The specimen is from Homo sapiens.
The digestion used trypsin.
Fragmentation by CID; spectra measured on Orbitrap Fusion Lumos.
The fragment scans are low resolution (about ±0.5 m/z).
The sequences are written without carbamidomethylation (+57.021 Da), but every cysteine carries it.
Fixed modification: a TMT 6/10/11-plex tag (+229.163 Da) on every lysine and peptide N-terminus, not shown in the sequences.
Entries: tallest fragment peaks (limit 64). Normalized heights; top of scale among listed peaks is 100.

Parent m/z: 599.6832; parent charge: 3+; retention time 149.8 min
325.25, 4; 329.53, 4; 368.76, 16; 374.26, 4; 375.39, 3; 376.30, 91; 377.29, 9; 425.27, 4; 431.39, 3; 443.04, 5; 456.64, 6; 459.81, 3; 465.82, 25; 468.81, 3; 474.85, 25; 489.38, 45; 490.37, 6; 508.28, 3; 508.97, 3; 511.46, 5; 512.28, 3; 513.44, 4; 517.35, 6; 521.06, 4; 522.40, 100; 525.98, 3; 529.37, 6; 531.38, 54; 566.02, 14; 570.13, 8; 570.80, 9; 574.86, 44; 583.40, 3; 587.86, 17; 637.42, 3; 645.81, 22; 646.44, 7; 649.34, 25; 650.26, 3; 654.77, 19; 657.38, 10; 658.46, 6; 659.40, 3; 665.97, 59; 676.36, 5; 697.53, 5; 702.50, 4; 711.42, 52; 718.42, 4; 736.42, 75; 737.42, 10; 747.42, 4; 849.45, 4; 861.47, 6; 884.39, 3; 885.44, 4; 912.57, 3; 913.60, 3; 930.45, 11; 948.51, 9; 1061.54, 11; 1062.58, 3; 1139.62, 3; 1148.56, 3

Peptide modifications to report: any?
No reportable modification.

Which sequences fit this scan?
SLVFANSISCIK
Certainty: confident, 99%

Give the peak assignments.
522.40 = b8-H2O++; 376.30 = y1; 736.42 = y4; 531.38 = b8++; 711.42 = b11++; 489.38 = y2; 574.86 = b9++; 649.34 = y3; 474.85 = b7++; 465.82 = b7-H2O++; 645.81 = b10-H2O++; 654.77 = b10++; 368.76 = y4++; 566.02 = b9-H2O++; 930.45 = b7-H2O; 1061.54 = b8; 737.42 = y4 isotope; 377.29 = y1 isotope; 948.51 = b7; 529.37 = b3; 490.37 = y2 isotope; 861.47 = b6; 676.36 = b4; 747.42 = b5; 849.45 = y5; 718.42 = y4-H2O; 425.27 = y5++; 650.26 = y3 isotope; 1062.58 = b8 isotope; 525.98 = y7++; 431.39 = b6++; 468.81 = y6++; 1148.56 = b9

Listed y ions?
y1, y2, y3, y4, y5, y6 and y7.